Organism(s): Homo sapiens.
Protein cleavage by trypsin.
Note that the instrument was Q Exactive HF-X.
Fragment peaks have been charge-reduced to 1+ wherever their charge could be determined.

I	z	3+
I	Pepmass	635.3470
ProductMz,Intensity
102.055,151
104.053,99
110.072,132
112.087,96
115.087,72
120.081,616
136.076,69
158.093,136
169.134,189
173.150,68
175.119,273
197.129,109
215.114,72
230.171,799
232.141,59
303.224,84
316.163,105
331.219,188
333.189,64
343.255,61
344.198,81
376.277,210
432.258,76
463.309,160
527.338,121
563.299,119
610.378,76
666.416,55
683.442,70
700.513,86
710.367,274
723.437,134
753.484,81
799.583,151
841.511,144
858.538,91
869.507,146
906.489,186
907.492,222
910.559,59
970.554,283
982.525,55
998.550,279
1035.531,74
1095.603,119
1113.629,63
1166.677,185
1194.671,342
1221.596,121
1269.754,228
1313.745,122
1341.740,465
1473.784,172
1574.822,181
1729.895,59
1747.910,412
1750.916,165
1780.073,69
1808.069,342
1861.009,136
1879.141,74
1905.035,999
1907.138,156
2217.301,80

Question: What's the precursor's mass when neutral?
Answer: Neutral mass = 3 × (m/z − 1.00728) = 1903.019 Da.

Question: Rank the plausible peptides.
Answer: (tmt)-TPVRGEEPVFMVTGR
Probability: 99%
Competing matches: n/a

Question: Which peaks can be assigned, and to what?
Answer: {"102.055": "imm(E)", "104.053": "imm(M)", "112.087": "imm(R-NH3)", "120.081": "imm(F)", "158.093": "y1-NH3", "175.119": "y1", "215.114": "y2-NH3", "230.171": "whole tag", "232.141": "y2", "303.224": "a1", "316.163": "y3-NH3", "331.219": "b1", "333.189": "y3", "344.198": "int. PVF", "432.258": "y4", "527.338": "b3", "563.299": "y5", "666.416": "b4-NH3", "683.442": "b4", "710.367": "y6", "723.437": "b5-NH3", "841.511": "a6", "869.507": "b6", "906.489": "y8", "970.554": "a7", "998.550": "b7", "1035.531": "y9", "1095.603": "b8", "1166.677": "a9", "1194.671": "b9", "1221.596": "y11", "1313.745": "a10", "1341.740": "b10"}

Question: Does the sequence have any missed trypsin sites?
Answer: Cleavage was missed after R4, for a total of 1.

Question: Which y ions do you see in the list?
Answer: y1, y2, y3, y4, y5, y6, y8, y9 and y11.

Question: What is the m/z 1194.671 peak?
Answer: m/z 1194.671 is labelled b9, which refers to the first 9 residues (TPVRGEEPV), charge 1+.

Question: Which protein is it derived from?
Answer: RNA-binding protein MEX3A (MEX3A, A1L020), residues 168 to 182.